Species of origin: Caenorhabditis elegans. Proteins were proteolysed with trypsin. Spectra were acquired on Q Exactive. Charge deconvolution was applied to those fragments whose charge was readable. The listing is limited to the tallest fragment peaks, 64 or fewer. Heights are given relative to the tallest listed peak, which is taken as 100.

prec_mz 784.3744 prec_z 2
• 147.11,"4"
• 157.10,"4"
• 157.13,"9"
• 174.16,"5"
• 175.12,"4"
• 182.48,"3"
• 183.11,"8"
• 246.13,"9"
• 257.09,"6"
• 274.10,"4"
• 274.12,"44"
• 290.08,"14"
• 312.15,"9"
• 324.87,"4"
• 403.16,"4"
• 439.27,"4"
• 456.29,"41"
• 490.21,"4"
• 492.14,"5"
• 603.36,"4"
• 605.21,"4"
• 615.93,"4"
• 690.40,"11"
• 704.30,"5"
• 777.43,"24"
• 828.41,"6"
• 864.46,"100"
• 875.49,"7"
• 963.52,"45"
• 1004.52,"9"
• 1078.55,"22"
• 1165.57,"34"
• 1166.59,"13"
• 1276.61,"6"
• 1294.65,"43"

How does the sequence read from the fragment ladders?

The neutral mass of the precursor (m/z 784.3744, 2+) is 1566.734 Da.

y series, read from the C-terminus, beginning at water plus a proton (19.018):
y1 175.12: +156.10 = R
y(n) 456.29: +281.17 = an unresolved gap
y(n) 603.36: +147.07 = F
y(n) 690.40: +87.04 = S
y(n) 777.43: +87.03 = S
y(n) 864.46: +87.03 = S
y(n) 963.52: +99.06 = V
y(n) 1078.55: +115.03 = D
y(n) 1165.57: +87.02 = S
MH+ exceeds the last y ion by 402.17, corresponding to an unresolved gap

b fragments, read from the N-terminus, starting with one proton (1.007):
b2 274.12: +273.11 = possibly C(+57.02) + L/I, or S + W (order not shown)
b3 403.16: +129.04 = E
b4 490.21: +87.05 = S
b6 704.30: +214.09 = possibly D + V (order not shown)

The steps fix (273.11 Da)ESDVSSSF(281.17 Da)R, where a mass stands for residues that they leave open.

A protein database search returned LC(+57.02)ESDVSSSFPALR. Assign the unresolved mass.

273.11 Da is LC(+57.02), whose residues add up to 273.115.
281.17 Da is PAL, whose residues add up to 281.174.
Whole peptide: calculated 1566.735 Da, measured 1566.734.

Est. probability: 0.99
What each peak is: y8 864.46, y9 963.52, b2 274.12, y12 1294.65, y4 456.29, y11 1165.57, y7 777.43, y10 1078.55, C(+57.02)E internal 290.08, y6 690.40, a2 246.13, y12-H2O 1276.61, C(+57.02)ESD internal 492.14, b6 704.30, b5 605.21, y5 603.36, y4-NH3 439.27, y1 175.12, b4 490.21, b3 403.16